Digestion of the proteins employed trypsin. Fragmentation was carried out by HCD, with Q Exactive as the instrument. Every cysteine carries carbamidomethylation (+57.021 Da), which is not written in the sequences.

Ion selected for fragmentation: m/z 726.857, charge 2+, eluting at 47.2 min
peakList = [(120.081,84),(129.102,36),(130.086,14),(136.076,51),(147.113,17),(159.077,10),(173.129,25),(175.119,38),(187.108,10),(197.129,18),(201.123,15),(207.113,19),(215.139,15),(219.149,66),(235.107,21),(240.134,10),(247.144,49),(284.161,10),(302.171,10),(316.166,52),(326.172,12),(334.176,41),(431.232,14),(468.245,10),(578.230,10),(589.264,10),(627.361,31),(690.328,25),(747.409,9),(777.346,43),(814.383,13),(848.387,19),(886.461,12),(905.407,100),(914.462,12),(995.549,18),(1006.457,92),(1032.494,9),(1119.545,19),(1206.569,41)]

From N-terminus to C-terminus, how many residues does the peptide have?
A total of 14 residues.

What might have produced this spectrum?
VFSLTGASTGNNER, 99%

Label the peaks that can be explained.
y1 +R 175.119; y5 589.264; y7 +ST 777.346; y8 +A 848.387; y9 +G 905.407; y10 +T 1006.457; y11 +L 1119.545; y12 +S 1206.569; b2 +VF 247.144; b3 +S 334.176; b3-H2O 316.166; a2 219.149; int(TG) 159.077; int(SL-CO) 173.129; int(LT-H2O) 197.129; int(SL) 201.123; int(FS-CO) 207.113; int(LT) 215.139; int(FS) 235.107; int(SLT-H2O) 284.161; int(SLT) 302.171; imm F 120.081